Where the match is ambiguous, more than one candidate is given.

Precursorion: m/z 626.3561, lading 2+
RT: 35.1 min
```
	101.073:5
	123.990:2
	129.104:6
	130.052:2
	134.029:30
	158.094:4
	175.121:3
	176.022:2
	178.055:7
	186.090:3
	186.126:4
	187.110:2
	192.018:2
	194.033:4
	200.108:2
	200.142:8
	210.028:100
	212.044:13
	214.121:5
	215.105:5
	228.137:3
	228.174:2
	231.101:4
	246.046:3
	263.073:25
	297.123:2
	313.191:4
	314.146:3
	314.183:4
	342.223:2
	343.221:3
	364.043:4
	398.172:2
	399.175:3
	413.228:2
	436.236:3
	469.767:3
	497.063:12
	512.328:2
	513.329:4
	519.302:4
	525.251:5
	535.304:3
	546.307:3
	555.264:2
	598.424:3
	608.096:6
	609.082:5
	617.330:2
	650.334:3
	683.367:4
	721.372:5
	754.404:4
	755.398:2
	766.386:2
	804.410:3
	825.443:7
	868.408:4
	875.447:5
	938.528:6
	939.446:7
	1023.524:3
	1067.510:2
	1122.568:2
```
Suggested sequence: NVVIAAHGNSLR isolated at M+1
Probability: 80%
Close rivals: N(deam)VVIAAHGNSLR (confidence 5%)
The extra dalton could be deamidation or an isotope peak.
Ion assignments, taking the likeliest candidate:
```
	101.073:5 [?]
	123.990:2 [?]
	129.104:6 [?]
	130.052:2 [?]
	134.029:30 [?]
	158.094:4 [y1-NH3+]
	175.121:3 [y1+]
	176.022:2 [?]
	178.055:7 [?]
	186.090:3 [?]
	186.126:4 [a2+]
	187.110:2 [?]
	192.018:2 [?]
	194.033:4 [?]
	200.108:2 [?]
	200.142:8 [?]
	210.028:100 [?]
	212.044:13 [?]
	214.121:5 [b2+]
	215.105:5 [?]
	228.137:3 [?]
	228.174:2 [?]
	231.101:4 [?]
	246.046:3 [?]
	263.073:25 [?]
	297.123:2 [?]
	313.191:4 [b3+]
	314.146:3 [?]
	314.183:4 [?]
	342.223:2 [?]
	343.221:3 [?]
	364.043:4 [?]
	398.172:2 [?]
	399.175:3 [?]
	413.228:2 [y8++]
	436.236:3 [?]
	469.767:3 [y9++]
	497.063:12 [?]
	512.328:2 [?]
	513.329:4 [?]
	519.302:4 [y10++]
	525.251:5 [?]
	535.304:3 [?]
	546.307:3 [y5+]
	555.264:2 [?]
	598.424:3 [?]
	608.096:6 [?]
	609.082:5 [?]
	617.330:2 [?]
	650.334:3 [?]
	683.367:4 [y6+]
	721.372:5 [?]
	754.404:4 [y7+]
	755.398:2 [?]
	766.386:2 [?]
	804.410:3 [?]
	825.443:7 [y8+]
	868.408:4 [?]
	875.447:5 [?]
	938.528:6 [y9+]
	939.446:7 [?]
	1023.524:3 [?]
	1067.510:2 [?]
	1122.568:2 [?]
```

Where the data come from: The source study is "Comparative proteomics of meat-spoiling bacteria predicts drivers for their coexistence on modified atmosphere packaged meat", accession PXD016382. Recorded for this sample: material: bacterial cells; medium: meat simulation medium; time: exponential growth phase. Cleavage enzyme: trypsin. How were the spectra acquired? On Q Exactive HF-X, using HCD.